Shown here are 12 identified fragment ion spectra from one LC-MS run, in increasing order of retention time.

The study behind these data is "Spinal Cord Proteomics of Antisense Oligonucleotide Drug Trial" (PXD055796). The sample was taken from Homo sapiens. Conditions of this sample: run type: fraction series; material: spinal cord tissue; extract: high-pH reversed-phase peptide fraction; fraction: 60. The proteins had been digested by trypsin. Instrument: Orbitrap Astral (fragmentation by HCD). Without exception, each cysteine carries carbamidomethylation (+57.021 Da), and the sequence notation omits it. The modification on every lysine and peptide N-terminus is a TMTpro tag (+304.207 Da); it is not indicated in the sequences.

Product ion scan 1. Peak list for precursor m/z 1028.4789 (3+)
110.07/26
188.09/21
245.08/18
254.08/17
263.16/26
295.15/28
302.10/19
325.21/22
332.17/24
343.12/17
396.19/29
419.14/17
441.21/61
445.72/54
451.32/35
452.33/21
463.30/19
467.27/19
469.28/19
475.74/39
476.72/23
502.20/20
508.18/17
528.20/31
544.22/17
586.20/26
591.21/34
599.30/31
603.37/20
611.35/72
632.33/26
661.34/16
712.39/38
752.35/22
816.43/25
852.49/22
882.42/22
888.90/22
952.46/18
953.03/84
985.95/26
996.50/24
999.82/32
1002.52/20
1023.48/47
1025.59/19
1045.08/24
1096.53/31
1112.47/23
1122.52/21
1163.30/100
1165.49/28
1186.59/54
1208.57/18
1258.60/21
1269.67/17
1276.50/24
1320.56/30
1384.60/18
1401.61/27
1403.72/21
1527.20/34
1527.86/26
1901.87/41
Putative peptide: GGSCSQAACSNSAQGSDESLITCK (prob. 0.90)
Peak identities: 611.35: y2, 1023.48: b8, 712.39: y3, 451.32: y1, 1165.49: b9-H2O, 1025.59: y6, 952.46: b7, 1384.60: b11, 1269.67: y8

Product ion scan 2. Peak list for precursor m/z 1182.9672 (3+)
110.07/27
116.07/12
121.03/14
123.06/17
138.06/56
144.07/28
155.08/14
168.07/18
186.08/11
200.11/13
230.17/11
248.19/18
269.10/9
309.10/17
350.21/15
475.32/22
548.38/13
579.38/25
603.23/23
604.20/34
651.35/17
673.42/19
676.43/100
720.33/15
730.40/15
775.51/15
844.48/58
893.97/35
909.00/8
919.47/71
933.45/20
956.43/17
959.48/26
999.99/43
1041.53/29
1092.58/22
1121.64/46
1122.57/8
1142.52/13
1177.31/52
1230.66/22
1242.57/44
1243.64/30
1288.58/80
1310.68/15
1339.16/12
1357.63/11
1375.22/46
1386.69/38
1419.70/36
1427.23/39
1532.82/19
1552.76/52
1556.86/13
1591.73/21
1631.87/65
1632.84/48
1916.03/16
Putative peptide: RAEHQDKVDEVPGLSGQSDDVPAGK (prob. 0.90)
Peak identities: 676.43: y4, 1631.87: y14, 844.48: b9++, 1177.31: prec-NH3+++, 1375.22: y21++, 1427.23: b21-H2O++, 1386.69: b20++, 1041.53: b6, 110.07: imm H, 579.38: y3, 1092.58: y8, 1916.03: b11, 775.51: y5, 730.40: y12-H2O++, 909.00: b10++

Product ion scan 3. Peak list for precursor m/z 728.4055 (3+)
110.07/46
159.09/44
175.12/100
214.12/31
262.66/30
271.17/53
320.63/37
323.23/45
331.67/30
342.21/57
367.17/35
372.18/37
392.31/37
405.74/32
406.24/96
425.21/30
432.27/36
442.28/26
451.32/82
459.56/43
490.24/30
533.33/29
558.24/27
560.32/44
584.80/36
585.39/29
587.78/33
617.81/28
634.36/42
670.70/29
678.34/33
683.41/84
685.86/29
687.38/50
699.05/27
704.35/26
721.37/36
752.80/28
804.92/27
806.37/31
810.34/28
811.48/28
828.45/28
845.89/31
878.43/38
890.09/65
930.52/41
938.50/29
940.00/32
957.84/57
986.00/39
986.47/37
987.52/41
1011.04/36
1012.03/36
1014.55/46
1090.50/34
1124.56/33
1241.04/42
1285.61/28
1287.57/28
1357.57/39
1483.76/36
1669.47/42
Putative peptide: QHLQLVEDETELLRR (prob. 0.90)
Peak identities: 175.12: y1, 406.24: b4++, 683.41: b3, 342.21: b3++, 110.07: imm H, 634.36: b8++, 1483.76: y12-NH3, 811.48: b4, 804.92: b11-H2O++

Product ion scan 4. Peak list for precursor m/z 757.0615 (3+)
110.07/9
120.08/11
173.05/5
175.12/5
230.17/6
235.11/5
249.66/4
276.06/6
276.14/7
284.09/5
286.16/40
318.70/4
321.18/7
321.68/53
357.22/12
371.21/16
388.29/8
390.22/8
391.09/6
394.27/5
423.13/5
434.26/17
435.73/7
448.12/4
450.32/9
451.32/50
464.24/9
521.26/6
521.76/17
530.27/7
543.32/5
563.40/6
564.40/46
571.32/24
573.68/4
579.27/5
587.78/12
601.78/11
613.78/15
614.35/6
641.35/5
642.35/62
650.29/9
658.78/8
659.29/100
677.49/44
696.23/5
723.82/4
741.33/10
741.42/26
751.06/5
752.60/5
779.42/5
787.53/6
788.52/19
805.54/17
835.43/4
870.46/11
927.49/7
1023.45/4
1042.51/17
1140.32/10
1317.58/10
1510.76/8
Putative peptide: EHAVEGDCDFQLLK (prob. 0.99)
Peak identities: 659.29: b9++, 642.35: b3, 321.68: b3++, 451.32: y1, 564.40: y2, 677.49: y3, 286.16: b2++, 741.42: b4, 571.32: b2, 788.52: y4-NH3, 521.76: b7++, 1042.51: b7, 805.54: y4, 434.26: b1, 371.21: b4++, 120.08: imm F, 870.46: b5, 601.78: b8++, 1317.58: b9, 464.24: b6++, 650.29: b9-H2O++, 110.07: imm H, 1510.76: y10-H2O, 276.14: internal FQ, 927.49: b6, 435.73: b5++, 276.06: internal DC, 614.35: a3, 787.53: y4-H2O, 391.09: internal DCD, 543.32: a2, 423.13: internal CDF, 751.06: prec-H2O+++, 173.05: internal GD, 723.82: b10-H2O++

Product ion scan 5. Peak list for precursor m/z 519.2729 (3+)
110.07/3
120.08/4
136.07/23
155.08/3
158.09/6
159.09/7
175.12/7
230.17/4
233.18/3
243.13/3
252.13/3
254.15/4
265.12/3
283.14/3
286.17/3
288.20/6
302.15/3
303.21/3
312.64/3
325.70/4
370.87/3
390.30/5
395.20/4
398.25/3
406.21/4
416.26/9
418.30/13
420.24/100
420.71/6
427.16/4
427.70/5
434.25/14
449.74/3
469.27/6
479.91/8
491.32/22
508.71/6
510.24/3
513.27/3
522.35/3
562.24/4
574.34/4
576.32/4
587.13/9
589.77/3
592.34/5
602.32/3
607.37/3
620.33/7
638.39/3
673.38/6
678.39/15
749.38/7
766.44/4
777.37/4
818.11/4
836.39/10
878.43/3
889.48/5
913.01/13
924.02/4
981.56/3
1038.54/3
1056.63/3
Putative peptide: EWEEYVQIR (prob. 0.99)
Peak identities: 136.07: imm Y, 678.39: y5, 434.25: b1, 416.26: y3, 159.09: imm W, 175.12: y1, 749.38: b3, 620.33: b2, 288.20: y2, 158.09: y1-NH3, 592.34: a2, 878.43: b4, 513.27: prec-H2O+++, 398.25: y3-H2O, 602.32: b2-H2O

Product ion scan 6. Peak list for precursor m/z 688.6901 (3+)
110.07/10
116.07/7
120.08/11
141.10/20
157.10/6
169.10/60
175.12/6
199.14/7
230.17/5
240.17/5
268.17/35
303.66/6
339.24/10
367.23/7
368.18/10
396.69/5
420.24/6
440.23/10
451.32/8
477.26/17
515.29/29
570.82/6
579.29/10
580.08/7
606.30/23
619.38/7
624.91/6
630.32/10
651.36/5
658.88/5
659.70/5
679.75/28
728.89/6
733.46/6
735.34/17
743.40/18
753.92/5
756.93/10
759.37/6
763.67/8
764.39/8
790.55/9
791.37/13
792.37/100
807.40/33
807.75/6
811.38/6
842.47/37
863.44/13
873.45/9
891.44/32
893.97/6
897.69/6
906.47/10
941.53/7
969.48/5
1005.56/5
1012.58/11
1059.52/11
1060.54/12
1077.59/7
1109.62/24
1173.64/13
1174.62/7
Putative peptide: GDEEGVPAVVIDM(+15.99)SGLR (prob. 0.99)
Peak identities: 792.37: b5, 842.47: y8-CH4SO, 268.17: internal VPA, 807.40: y7, 891.44: b6, 515.29: y5-CH4SO, 1109.62: y11-CH4SO, 606.30: b3, 743.40: y7-CH4SO, 735.34: b4, 477.26: b2, 1173.64: y11, 863.44: a6, 1059.52: b8, 1012.58: y10-CH4SO, 906.47: y8, 630.32: y6-CH4SO, 579.29: y5, 941.53: y9-CH4SO, 367.23: internal VPAV, 175.12: y1, 1005.56: y9

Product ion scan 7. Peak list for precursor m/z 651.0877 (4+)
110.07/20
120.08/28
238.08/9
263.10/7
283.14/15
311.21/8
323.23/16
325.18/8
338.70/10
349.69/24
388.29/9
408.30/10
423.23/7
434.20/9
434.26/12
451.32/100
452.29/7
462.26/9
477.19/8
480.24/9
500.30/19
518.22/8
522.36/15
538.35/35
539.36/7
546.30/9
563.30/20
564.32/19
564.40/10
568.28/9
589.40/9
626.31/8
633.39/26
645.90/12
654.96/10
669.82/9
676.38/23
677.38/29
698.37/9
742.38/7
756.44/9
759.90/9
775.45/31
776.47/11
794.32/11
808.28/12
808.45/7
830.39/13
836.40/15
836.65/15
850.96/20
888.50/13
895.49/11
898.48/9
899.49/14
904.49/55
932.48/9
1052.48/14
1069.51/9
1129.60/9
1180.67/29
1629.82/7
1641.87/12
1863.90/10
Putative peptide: EELVEPQGPAISDFSCSK (prob. 0.99)
Peak identities: 451.32: y1, 904.49: b5, 538.35: y2, 775.45: b4, 120.08: imm F, 349.69: y3++, 676.38: b3, 563.30: b2, 564.32: internal PQGPAI, 283.14: internal PQG, 932.48: y5, 1129.60: b7

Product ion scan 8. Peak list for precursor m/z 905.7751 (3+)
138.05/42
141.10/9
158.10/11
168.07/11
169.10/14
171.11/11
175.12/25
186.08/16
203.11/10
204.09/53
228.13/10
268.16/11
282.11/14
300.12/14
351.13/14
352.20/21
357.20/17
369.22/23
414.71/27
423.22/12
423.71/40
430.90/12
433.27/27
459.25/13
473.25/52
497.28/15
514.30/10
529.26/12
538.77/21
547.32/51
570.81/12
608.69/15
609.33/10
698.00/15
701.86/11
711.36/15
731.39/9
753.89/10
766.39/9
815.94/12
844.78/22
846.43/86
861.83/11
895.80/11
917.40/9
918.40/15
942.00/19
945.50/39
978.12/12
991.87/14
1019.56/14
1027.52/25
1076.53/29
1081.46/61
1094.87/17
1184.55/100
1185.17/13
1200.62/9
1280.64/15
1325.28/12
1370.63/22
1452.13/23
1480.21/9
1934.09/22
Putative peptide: QNPSDVMVAVGEPAVMECQPPR (prob. 0.99)
Peak identities: 1184.55: y10, 846.43: b5, 547.32: b2, 945.50: b6, 1076.53: b7, 433.27: b1, 175.12: y1, 369.22: y3, 1370.63: y12, 352.20: y3-NH3, 497.28: y4, 300.12: internal PSD, 282.11: internal PSD-H2O, 268.16: internal PAV, 228.13: internal AVG, 731.39: b4, 917.40: y7

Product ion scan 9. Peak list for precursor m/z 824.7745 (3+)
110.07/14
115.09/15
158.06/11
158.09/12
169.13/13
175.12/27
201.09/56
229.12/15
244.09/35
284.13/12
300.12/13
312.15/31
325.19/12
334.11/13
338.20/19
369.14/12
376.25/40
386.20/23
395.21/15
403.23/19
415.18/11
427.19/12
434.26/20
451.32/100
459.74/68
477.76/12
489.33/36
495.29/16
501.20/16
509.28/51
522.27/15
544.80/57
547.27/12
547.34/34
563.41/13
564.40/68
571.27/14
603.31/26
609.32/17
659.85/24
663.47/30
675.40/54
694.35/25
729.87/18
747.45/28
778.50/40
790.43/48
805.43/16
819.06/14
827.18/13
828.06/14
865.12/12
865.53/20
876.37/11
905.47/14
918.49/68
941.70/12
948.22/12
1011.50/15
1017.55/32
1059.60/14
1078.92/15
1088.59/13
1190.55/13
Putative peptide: ALGEDQVAETSAMSDVLK (prob. 0.99)
Peak identities: 451.32: y1, 918.49: b6, 564.40: y2, 675.40: b4, 790.43: b5, 778.50: y4, 376.25: b1, 489.33: b2, 1017.55: b7, 663.47: y3, 865.53: y5, 334.11: internal MSD, 1088.59: b8, 415.18: internal LGED

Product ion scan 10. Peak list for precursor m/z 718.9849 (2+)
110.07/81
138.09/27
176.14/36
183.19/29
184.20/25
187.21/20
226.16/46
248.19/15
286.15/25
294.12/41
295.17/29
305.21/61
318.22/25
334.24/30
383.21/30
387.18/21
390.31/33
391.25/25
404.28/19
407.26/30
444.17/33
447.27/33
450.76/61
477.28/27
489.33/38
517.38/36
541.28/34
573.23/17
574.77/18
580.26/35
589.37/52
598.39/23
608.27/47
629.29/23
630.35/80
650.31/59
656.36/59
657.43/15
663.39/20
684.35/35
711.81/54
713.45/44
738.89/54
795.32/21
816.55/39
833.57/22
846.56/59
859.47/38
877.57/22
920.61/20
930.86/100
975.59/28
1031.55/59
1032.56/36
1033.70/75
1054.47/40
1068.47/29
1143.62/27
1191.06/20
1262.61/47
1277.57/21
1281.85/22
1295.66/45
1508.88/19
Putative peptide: VLSVIGLK (prob. 0.90)
Peak identities: 1033.70: y7, 305.21: whole tag, 816.55: b5, 833.57: y5, 920.61: y6, 404.28: b1

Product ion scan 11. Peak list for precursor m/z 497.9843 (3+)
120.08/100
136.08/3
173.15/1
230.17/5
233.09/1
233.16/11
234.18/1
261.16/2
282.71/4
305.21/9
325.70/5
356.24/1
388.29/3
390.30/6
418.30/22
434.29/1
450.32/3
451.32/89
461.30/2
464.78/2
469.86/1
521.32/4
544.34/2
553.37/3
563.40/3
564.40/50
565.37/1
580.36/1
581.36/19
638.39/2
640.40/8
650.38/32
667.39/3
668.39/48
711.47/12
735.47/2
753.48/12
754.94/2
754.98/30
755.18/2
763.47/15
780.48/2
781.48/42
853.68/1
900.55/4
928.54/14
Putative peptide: LYSLFLK (prob. 0.85); else LYSIFIK (prob. 0.10)
Peak identities (first sequence): 120.08: imm F, 451.32: y1, 564.40: y2, 668.39: b3, 781.48: b4, 650.38: b3-H2O, 418.30: b1, 581.36: b2, 763.47: b4-H2O, 928.54: b5, 753.48: a4, 711.47: y3, 233.16: internal LF-CO, 305.21: whole tag, 640.40: a3, 390.30: a1, 900.55: a5, 282.71: y2++, 136.08: imm Y, 553.37: a2, 261.16: internal LF, 356.24: y3++, 434.29: y1-NH3

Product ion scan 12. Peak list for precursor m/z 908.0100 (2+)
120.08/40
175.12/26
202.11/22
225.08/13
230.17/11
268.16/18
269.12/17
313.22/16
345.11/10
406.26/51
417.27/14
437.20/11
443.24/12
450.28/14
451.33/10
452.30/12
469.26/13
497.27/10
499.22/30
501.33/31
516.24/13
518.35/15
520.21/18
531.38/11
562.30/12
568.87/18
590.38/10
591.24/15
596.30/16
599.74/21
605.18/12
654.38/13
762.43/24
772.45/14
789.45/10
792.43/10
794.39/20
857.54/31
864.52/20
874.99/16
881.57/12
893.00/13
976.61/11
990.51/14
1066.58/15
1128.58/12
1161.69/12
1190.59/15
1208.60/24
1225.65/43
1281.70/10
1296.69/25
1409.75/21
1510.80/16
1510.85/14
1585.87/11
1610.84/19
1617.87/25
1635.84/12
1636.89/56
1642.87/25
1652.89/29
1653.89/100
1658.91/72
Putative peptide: TLAPGLFFSLMASR (prob. 0.90)
Peak identities: 406.26: b1, 1225.65: y11, 120.08: imm F, 857.54: b6, 501.33: b2-H2O, 175.12: y1, 1296.69: y12, 1208.60: y11-NH3, 1409.75: y13, 794.39: y7-NH3, 268.16: internal PGL, 562.30: internal PGLFF, 1128.58: y10, 590.38: b3